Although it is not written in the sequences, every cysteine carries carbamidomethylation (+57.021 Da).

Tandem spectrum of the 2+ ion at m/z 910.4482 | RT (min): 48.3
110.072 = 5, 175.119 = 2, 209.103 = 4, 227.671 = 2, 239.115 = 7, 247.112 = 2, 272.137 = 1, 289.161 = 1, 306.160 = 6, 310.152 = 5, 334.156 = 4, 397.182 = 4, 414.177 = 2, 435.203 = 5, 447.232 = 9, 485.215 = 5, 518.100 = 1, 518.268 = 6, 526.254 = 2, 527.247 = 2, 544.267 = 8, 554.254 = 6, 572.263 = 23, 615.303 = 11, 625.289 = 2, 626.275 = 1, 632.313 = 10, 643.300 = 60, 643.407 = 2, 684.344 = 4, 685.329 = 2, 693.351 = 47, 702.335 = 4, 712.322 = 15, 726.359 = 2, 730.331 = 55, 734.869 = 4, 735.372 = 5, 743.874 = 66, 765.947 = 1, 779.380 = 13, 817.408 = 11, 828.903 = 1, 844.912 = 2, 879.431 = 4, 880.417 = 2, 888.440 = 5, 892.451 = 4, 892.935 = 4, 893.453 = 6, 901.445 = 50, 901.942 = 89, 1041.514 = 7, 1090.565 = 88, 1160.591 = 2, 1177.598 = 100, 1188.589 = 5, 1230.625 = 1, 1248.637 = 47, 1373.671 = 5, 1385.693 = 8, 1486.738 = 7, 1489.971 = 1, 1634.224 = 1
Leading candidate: WFTHASPTLFNAGTNR, probability 0.99
PTMs: none; Calculated monoisotopic mass: 1818.8802 Da; Error: +0.9 ppm; Explained intensity: 94%; Bond coverage: 12 of 15; Protein match: Ribonucleoside-diphosphate reductase large subunit (RRM1, P23921); Organism: Homo sapiens; Observed mass: 1818.882 Da; Residues whose order the peaks leave open: P7-L9, G13-T14
Fragment ions: 175.119 y1; 289.161 y2; 447.232 y4; 518.268 y5; 632.313 y6; 779.380 y7; 1090.565 y10; 1177.598 y11; 1248.637 y12; 1385.693 y13; 693.351 y13++; 1486.738 y14; 743.874 y14++; 817.408 y15++; 334.156 b2; 435.203 b3; 572.263 b4; 643.300 b5; 730.331 b6; 1041.514 b9; 1188.589 b10; 1373.671 b12; 272.137 y2-NH3; 1230.625 y12-H2O; 684.344 y13-H2O++; 734.869 y14-H2O++; 554.254 b4-H2O; 625.289 b5-H2O; 712.322 b6-H2O; 306.160 a2; 544.267 a4; 615.303 a5; 702.335 a6; 1160.591 a10; 901.445 precursor-H2O++; 901.942 precursor-NH3++; 209.103 int HA; 239.115 int TH; 310.152 int THA; 397.182 int THAS; 110.072 imm H; 735.372 y14-H2O++ isotope

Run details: The sample is from Homo sapiens. The digestion used trypsin. Fragmentation was carried out by HCD.